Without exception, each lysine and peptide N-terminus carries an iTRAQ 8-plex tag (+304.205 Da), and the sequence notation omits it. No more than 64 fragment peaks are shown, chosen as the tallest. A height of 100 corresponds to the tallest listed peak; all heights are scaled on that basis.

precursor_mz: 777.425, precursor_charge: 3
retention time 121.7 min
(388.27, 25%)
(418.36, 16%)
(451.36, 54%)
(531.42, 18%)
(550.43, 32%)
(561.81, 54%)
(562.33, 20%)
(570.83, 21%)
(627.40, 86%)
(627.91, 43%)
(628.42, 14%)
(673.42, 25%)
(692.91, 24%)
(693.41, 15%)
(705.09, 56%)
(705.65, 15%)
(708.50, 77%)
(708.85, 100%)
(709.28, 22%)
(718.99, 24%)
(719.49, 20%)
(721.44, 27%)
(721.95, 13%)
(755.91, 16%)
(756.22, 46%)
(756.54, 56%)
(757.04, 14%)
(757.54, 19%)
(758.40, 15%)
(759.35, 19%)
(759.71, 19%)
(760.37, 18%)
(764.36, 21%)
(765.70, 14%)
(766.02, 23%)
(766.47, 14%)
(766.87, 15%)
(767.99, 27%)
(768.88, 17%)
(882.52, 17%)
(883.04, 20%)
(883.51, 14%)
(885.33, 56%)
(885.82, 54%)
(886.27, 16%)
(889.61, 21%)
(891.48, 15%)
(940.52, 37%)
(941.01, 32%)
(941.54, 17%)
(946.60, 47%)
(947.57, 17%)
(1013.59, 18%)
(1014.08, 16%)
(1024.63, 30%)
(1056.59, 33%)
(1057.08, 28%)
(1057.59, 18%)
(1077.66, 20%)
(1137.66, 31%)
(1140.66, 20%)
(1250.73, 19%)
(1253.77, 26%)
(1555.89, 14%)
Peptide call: FGDLSSASAIMGNPQVK (probable)
Chemical formula: C88[13C]14H168N26[15N]2O31S; Matched intensity: 28%; Protein match: Hemoglobin subunit beta-2 (P11517); Organism: Rattus norvegicus; Observed mass: 2329.253 Da
Peaks accounted for: 451.36 -> y1 +K | 550.43 -> y2 +V | 388.27 -> y4^2 +PQ | 889.61 -> y5 +N | 946.60 -> y6 +G | 1077.66 -> y7 +M | 1140.66 -> b9 | 570.83 -> b9^2 | 1253.77 -> b10 +I | 627.40 -> b10^2 | 692.91 -> b11^2 +M | 721.44 -> b12^2 +G | 1555.89 -> b13 +N | 719.49 -> b4-H2O | 561.81 -> b9-H2O^2 | 947.57 -> y6+i

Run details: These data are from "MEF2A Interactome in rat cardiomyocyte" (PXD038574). Organism of origin: Rattus norvegicus. Conditions of this sample: strain: Sprague Dawley; material: primary neonatal cardiomyocytes; treatment: anti-Flag immunoprecipitation; medium: DMEM/F12 with 10% fetal bovine serum; mixed conditions: 3 Flag-MEF2A transfected and 3 non-transfected control IPs. Enzyme: trypsin. Fragmentation was carried out by CID, with Orbitrap Fusion as the instrument. The fragment scans are low resolution (about ±0.5 m/z).